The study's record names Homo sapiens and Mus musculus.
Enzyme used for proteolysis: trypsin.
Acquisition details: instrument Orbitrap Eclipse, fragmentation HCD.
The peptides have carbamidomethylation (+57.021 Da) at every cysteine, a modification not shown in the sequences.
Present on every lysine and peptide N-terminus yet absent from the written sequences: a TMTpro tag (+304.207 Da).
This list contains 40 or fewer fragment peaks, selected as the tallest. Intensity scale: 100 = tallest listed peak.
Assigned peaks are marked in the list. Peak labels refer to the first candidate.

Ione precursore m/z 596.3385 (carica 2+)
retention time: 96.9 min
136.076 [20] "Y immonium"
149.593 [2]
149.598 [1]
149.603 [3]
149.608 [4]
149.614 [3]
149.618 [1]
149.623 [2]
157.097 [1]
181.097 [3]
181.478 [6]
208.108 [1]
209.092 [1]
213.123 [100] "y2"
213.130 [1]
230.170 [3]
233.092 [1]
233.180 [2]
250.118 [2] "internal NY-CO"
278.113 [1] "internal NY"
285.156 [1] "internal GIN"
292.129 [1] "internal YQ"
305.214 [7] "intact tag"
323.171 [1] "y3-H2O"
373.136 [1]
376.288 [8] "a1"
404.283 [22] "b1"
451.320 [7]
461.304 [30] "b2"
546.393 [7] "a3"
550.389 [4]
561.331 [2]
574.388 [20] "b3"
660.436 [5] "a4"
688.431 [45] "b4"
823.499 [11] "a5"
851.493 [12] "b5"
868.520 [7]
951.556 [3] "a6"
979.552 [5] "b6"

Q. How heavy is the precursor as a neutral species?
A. Result 1190.662 Da; calc: (m/z − 1.00728) × 2.

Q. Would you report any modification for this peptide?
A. The answer is no.

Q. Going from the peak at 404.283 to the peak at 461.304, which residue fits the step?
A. Between the peaks lies a gap of 57.021, matching glycine (G), for which the residue mass is 57.021.

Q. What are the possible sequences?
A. VGINYQPP 98%

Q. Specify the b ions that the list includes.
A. b1, b2, b3, b4, b5 and b6.

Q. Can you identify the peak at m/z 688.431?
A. Peak m/z 688.431 -> b4: the first 4 residues (VGIN), charge 1+.